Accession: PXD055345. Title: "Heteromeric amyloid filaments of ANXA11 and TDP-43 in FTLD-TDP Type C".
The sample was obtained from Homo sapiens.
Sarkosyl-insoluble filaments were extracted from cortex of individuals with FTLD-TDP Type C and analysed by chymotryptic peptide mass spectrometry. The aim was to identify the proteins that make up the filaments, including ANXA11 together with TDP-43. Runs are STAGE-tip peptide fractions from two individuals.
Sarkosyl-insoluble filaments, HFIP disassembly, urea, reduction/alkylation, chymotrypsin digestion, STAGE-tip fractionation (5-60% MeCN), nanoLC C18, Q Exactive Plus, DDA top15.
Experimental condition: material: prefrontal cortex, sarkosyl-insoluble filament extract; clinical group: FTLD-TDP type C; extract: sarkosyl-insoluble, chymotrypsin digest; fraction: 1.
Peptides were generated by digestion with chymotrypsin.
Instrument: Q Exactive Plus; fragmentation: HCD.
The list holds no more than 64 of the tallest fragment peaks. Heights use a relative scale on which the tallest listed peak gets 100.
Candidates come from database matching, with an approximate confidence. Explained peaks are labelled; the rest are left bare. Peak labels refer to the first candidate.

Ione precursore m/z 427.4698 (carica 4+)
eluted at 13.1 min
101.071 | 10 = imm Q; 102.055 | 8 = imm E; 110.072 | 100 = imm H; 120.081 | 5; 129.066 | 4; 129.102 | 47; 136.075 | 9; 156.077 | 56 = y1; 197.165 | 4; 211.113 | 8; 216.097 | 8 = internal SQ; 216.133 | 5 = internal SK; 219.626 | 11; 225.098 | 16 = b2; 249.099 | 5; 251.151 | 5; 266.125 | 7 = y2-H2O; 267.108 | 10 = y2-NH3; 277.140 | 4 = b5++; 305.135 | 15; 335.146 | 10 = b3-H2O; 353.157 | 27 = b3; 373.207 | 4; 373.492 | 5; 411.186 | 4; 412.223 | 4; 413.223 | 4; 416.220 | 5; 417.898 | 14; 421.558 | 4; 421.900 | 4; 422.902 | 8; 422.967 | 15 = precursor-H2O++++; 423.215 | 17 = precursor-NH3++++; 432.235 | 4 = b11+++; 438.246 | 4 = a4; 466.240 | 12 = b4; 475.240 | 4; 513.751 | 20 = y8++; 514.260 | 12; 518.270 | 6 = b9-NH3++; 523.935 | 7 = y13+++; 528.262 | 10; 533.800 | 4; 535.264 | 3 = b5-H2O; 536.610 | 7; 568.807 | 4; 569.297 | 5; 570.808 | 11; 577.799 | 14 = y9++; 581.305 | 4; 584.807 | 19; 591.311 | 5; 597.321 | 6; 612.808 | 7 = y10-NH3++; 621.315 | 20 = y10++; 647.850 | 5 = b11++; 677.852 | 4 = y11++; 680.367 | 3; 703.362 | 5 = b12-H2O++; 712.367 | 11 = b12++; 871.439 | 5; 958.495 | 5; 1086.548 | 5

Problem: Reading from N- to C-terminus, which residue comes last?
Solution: Residue: histidine (H).

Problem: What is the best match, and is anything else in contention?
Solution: HSQISKSRQELEQH - firm, 99%

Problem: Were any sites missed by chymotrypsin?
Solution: 1; cleavage was missed after L11.

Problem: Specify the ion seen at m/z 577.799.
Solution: The peak at m/z 577.799 belongs to y9++, i.e. the last 9 residues (KSRQELEQH), charge 2+.

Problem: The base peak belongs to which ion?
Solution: The peak at m/z 110.072 is the ion imm H, which here means the immonium ion of histidine.

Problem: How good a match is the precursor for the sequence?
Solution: The calculated value is m/z 427.4697, and the resulting error is +0.3 ppm.